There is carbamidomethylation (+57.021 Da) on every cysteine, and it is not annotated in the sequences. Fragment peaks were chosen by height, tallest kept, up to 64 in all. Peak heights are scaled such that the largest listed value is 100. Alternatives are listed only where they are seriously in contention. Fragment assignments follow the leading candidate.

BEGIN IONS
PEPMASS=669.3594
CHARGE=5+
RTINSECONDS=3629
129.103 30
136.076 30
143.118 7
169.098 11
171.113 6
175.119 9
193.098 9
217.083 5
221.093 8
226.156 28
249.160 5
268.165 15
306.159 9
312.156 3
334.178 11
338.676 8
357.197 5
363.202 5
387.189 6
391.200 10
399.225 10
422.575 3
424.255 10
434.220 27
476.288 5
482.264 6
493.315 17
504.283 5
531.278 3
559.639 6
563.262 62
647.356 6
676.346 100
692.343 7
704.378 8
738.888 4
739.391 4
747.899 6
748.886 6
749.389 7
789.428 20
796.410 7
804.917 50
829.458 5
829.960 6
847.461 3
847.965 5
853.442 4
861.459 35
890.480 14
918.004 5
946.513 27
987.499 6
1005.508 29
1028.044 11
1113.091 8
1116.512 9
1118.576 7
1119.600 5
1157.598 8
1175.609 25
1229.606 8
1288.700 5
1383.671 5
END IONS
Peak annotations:
136.076,Y immonium
143.118,int(AV-CO)
169.098,int(PA)
171.113,int(AV)
175.119,y1
193.098,int(GY-CO)
217.083,int(DT)
221.093,int(GY)
226.156,b2
268.165,int(PAV)
306.159,y2
334.178,int(LGY)
338.676,y5^2
357.197,int(KPM)
387.189,int(GIDT)
391.200,int(GYIG)
399.225,int(IGID)
434.220,y3
476.288,b5-NH3
493.315,b5
563.262,y4
647.356,b12^2
676.346,y5
704.378,b13^2
738.888,b14-H2O^2
739.391,b14-NH3^2
747.899,b14^2
789.428,y6
796.410,b15-NH3^2
804.917,b15^2
861.459,b16^2
890.480,y7
918.004,b17^2
946.513,b18^2
987.499,y8-H2O
1005.508,y8
1028.044,b19^2
1113.091,b21^2
1157.598,y10-H2O
1175.609,y10
1288.700,y11
Rank 1: PKPAVPM[Oxidation]KPMSINSNLLGYIGIDTIIEQMR - 0.50; PKPAVPMKPM[Oxidation]SINSNLLGYIGIDTIIEQMR - 0.50
Localization is not certain.
Source protein: Neuronal-specific septin-3 (SEPTIN3, Q9UH03); Precursor neutral mass: 3341.761 Da

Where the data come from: Species of origin: Homo sapiens. The protein sample was treated with trypsin for digestion. Method used for fragmentation: HCD.